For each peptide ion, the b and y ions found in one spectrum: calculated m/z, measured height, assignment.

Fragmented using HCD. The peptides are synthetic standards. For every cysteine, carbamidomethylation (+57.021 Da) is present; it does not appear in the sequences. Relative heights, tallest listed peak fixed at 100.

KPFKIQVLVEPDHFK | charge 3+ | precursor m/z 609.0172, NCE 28
147.113 / 30 (y1)
226.155 / 13 (b2)
294.181 / 17 (y2)
322.164 / 17 (y5^2)
371.734 / 5 (b6^2)
373.223 / 16 (b3)
421.268 / 35 (b7^2)
431.240 / 27 (y3)
436.219 / 7 (y7^2)
477.810 / 48 (b8^2)
492.761 / 5 (y8^2)
501.318 / 6 (b4)
527.345 / 15 (b9^2)
546.267 / 5 (y4)
606.325 / 5 (y10^2)
643.320 / 100 (y5)
697.906 / 10 (b12^2)
726.914 / 9 (y12^2)
742.461 / 9 (b6)
766.435 / 5 (b13^2)
772.362 / 57 (y6)
800.448 / 10 (y13^2)
839.969 / 10 (b14^2)
841.529 / 16 (b7)
848.975 / 71 (y14^2)
871.431 / 82 (y7)
954.614 / 10 (b8)
984.515 / 30 (y8)
1053.682 / 5 (b9)
1083.583 / 11 (y9)
1211.642 / 6 (y10)
1324.726 / 6 (y11)

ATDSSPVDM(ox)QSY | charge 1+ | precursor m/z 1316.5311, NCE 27
182.081 / 1 (y1)
288.119 / 1 (b3)
375.151 / 1 (b4)
397.172 / 4 (y3)
462.183 / 6 (b5)
544.207 / 7 (y4)
559.236 / 4 (b6)
658.304 / 8 (b7)
659.234 / 8 (y5)
773.331 / 11 (b8)
855.355 / 100 (y7)
920.367 / 8 (b9)
942.387 / 11 (y8)
1029.419 / 2 (y9)
1048.425 / 8 (b10)
1135.457 / 6 (b11)
1144.446 / 2 (y10)

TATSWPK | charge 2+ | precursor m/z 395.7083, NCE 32
147.113 / 13 (y1)
173.092 / 29 (b2)
244.166 / 100 (y2)
430.245 / 14 (y3)
517.277 / 9 (y4)
618.325 / 36 (y5)
689.362 / 10 (y6)

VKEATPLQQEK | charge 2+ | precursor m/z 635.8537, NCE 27
147.113 / 5 (y1)
228.171 / 37 (b2)
357.213 / 14 (b3)
404.214 / 5 (y3)
428.250 / 9 (b4)
522.272 / 18 (y9^2)
529.298 / 19 (b5)
532.273 / 5 (y4)
586.320 / 51 (y10^2)
739.435 / 1 (b7)
742.409 / 72 (y6)
843.457 / 31 (y7)
867.493 / 3 (b8)
914.494 / 72 (y8)
1043.537 / 100 (y9)
1124.595 / 3 (b10)

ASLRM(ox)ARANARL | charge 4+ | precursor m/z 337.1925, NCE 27
132.102 / 1 (y1)
159.076 / 3 (b2)
288.203 / 1 (y2)
350.714 / 1 (y6^2)
353.522 / 1 (b10^3)
358.870 / 17 (y9^3)
359.240 / 1 (y3)
386.233 / 6 (y7^2)
396.565 / 29 (y10^3)
425.575 / 100 (y11^3)
428.262 / 3 (b4)
459.751 / 3 (y8^2)
494.261 / 1 (b9^2)
529.780 / 3 (b10^2)
544.320 / 5 (y5)
575.297 / 1 (b5)

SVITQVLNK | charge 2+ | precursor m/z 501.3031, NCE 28
147.113 / 4 (y1)
187.108 / 49 (b2)
261.156 / 14 (y2)
300.192 / 8 (b3)
301.187 / 2 (y5^2)
351.711 / 3 (y6^2)
374.240 / 13 (y3)
401.239 / 3 (b4)
408.253 / 12 (y7^2)
457.787 / 1 (y8^2)
473.308 / 12 (y4)
529.298 / 1 (b5)
601.367 / 22 (y5)
628.366 / 2 (b6)
702.414 / 81 (y6)
741.451 / 1 (b7)
815.499 / 100 (y7)
914.567 / 1 (y8)

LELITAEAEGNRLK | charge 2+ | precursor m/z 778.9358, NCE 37
147.113 / 11 (y1)
243.134 / 100 (b2)
260.197 / 5 (y2)
356.218 / 35 (b3)
544.788 / 7 (y10^2)
587.362 / 17 (y5)
601.330 / 3 (y11^2)
716.405 / 10 (y6)
787.442 / 28 (y7)
916.485 / 24 (y8)
970.509 / 5 (b9)
987.522 / 38 (y9)
1088.569 / 80 (y10)
1201.654 / 19 (y11)
1314.738 / 8 (y12)

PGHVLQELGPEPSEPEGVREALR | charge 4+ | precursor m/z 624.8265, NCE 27
155.081 / 3 (b2)
175.119 / 1 (y1)
292.140 / 2 (b3)
316.679 / 2 (b6^2)
381.201 / 13 (b7^2)
391.209 / 5 (b4)
400.741 / 1 (y7^2)
437.743 / 7 (b8^2)
447.237 / 18 (y12^3)
466.253 / 7 (b9^2)
504.293 / 5 (b5)
513.788 / 7 (y9^2)
514.780 / 4 (b10^2)
522.602 / 29 (y14^3)
541.609 / 11 (y15^3)
579.301 / 12 (b11^2)
579.304 / 12 (y16^3)
621.826 / 6 (y11^2)
632.352 / 5 (b6)
670.341 / 100 (b19^3)
670.352 / 100 (y12^2)
671.344 / 24 (b13^2)
734.873 / 7 (y13^2)
735.865 / 3 (b14^2)
761.394 / 14 (b7)
783.400 / 34 (y14^2)
784.391 / 11 (b15^2)
811.910 / 33 (y15^2)
868.452 / 4 (y16^2)
874.478 / 11 (b8)
931.500 / 16 (b9)
932.974 / 1 (y17^2)
1157.595 / 2 (b11)

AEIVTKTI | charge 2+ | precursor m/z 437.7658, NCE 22
132.102 / 9 (y1)
201.087 / 100 (b2)
233.150 / 10 (y2)
281.184 / 2 (y5^2)
314.171 / 33 (b3)
321.695 / 1 (b6^2)
337.726 / 36 (y6^2)
361.245 / 11 (y3)
372.219 / 2 (b7^2)
402.247 / 3 (y7^2)
413.239 / 9 (b4)
462.292 / 48 (y4)
514.287 / 4 (b5)
561.361 / 77 (y5)
642.382 / 3 (b6)
674.445 / 96 (y6)
743.430 / 10 (b7)
803.487 / 3 (y7)

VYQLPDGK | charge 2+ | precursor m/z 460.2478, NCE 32
147.113 / 41 (y1)
204.134 / 29 (y2)
208.611 / 3 (y4^2)
263.139 / 14 (b2)
319.161 / 9 (y3)
329.182 / 1 (y6^2)
391.198 / 10 (b3)
410.714 / 2 (y7^2)
416.214 / 100 (y4)
529.298 / 35 (y5)
657.357 / 26 (y6)
820.420 / 23 (y7)

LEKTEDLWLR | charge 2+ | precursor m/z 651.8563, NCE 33
175.119 / 23 (y1)
243.134 / 17 (b2)
288.203 / 6 (y2)
371.229 / 4 (b3)
472.277 / 9 (b4)
474.282 / 10 (y3)
530.793 / 65 (y8^2)
587.366 / 30 (y4)
595.314 / 13 (y9^2)
601.319 / 3 (b5)
702.393 / 22 (y5)
716.346 / 3 (b6)
831.436 / 39 (y6)
932.484 / 100 (y7)
1060.579 / 41 (y8)
1128.594 / 3 (b9)
1189.621 / 8 (y9)

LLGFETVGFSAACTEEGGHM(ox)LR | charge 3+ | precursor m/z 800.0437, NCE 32
175.119 / 45 (y1)
227.175 / 100 (b2)
284.197 / 53 (b3)
288.203 / 13 (y2)
572.297 / 15 (y4)
603.255 / 20 (y10^2)
629.319 / 17 (y5)
674.293 / 21 (y12^2)
686.340 / 54 (y6)
717.809 / 20 (y13^2)
791.343 / 16 (y14^2)
815.383 / 48 (y7)
819.854 / 71 (y15^2)
869.388 / 24 (y16^2)
919.912 / 28 (y17^2)
944.425 / 28 (y8)
1045.473 / 34 (y9)
1205.504 / 49 (y10)
1276.541 / 30 (y11)
1347.578 / 22 (y12)
1638.700 / 21 (y15)

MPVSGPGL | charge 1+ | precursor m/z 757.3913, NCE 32
189.123 / 2 (y2)
229.101 / 16 (b2)
286.176 / 100 (y3)
328.169 / 46 (b3)
343.198 / 30 (y4)
415.201 / 23 (b4)
430.230 / 28 (y5)
472.222 / 18 (b5)
529.298 / 3 (y6)
569.275 / 2 (b6)
626.351 / 23 (y7)

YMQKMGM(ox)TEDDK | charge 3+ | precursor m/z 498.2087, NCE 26
147.113 / 11 (y1)
262.140 / 44 (y2)
295.111 / 18 (b2)
377.167 / 6 (y3)
423.170 / 4 (b3)
506.209 / 4 (y4)
535.728 / 24 (y9^2)
551.265 / 1 (b4)
599.758 / 75 (y10^2)
607.257 / 11 (y5)
616.243 / 4 (b10^2)
665.278 / 100 (y11^2)
754.292 / 1 (y6)
811.314 / 13 (y7)
942.354 / 18 (y8)
1070.449 / 7 (y9)